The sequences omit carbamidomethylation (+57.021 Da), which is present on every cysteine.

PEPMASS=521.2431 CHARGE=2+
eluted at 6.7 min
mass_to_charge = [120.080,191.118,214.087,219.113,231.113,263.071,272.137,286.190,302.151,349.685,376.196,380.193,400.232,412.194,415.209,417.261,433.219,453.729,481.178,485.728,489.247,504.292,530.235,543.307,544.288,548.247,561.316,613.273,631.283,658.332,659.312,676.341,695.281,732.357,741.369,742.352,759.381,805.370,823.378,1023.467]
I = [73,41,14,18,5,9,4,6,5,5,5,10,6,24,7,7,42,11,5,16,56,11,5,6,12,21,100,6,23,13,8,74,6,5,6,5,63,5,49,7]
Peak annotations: 417.261 -> y3 +NRK; 504.292 -> y4 +S; 561.316 -> y5 +G; 676.341 -> y6 +D; 823.378 -> y7 +M(+15.99); 412.194 -> y7(2+); 485.728 -> y8(2+) +F; 219.113 -> b2 +AF; 481.178 -> b4 +M(+15.99)D; 286.190 -> y2-NH3; 400.232 -> y3-NH3; 543.307 -> y5-H2O; 544.288 -> y5-NH3; 658.332 -> y6-H2O; 659.312 -> y6-NH3; 759.381 -> y7-CH4SO; 805.370 -> y7-H2O; 380.193 -> y7-CH4SO(2+); 453.729 -> y8-CH4SO(2+); 302.151 -> b3-CH4SO; 191.118 -> a2; 489.247 -> p-CH4SO(2+); 263.071 -> internal-M(+15.99)D; 415.209 -> internal-GSNR; 120.080 -> immonium F
Top candidate: AFM(+15.99)DGSNRK
Conf.: 0.99
Competing matches: -
PTMs: oxidation on M3

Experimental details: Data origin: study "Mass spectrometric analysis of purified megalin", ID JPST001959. Species: Rattus rattus. Recorded for this sample: extract: purified megalin with co-purified proteins. For digestion, trypsin was used. Acquisition was done on TripleTOF 5600.